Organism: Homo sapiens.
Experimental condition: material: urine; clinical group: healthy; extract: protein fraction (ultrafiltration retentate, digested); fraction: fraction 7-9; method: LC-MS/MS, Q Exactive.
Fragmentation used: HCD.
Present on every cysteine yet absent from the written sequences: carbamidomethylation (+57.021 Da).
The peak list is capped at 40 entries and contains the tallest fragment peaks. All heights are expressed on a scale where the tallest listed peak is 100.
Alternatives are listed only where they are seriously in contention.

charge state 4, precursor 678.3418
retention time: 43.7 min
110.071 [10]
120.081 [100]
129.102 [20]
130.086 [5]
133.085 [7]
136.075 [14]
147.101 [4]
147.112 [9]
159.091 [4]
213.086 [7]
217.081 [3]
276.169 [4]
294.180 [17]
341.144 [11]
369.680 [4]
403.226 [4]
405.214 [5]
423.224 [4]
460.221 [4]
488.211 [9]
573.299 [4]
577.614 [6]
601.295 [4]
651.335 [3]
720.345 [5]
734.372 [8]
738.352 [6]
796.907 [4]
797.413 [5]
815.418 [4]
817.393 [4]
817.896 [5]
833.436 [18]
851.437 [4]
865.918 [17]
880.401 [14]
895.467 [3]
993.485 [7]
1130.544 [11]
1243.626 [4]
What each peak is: y1 +K at 147.11, y2 +F at 294.18, y3 +E at 423.22, y5 +EV at 651.34, y8 +GGD at 880.40, y9 +L at 993.49, y10 +H at 1130.54, y11 +I at 1243.63, y14 2+ +DQF at 817.39, y15 2+ +P at 865.92, y15 3+ at 577.61, b2 +FK at 276.17, b3 +E at 405.21, b6 +ISE at 734.37, b7 +V at 833.44, y1-H2O at 129.10, y1-NH3 at 130.09, internal PD at 213.09, internal SE at 217.08, internal PDQ at 341.14, internal FPDQ at 488.21, internal PDQFI at 601.30, internal PDQFIH at 738.35, imm. H at 110.07, imm. F at 120.08, y14 2+ isotope at 817.90
Candidate: FKEISEVFPDQFIHLGGDEVEFK (prob. 0.99)
Precursor error: +2.0 ppm
Intensity explained: 82%
From protein: Beta-hexosaminidase subunit beta (HEXB, P07686)
Residues: 337-359
Measured neutral mass: 2709.338 Da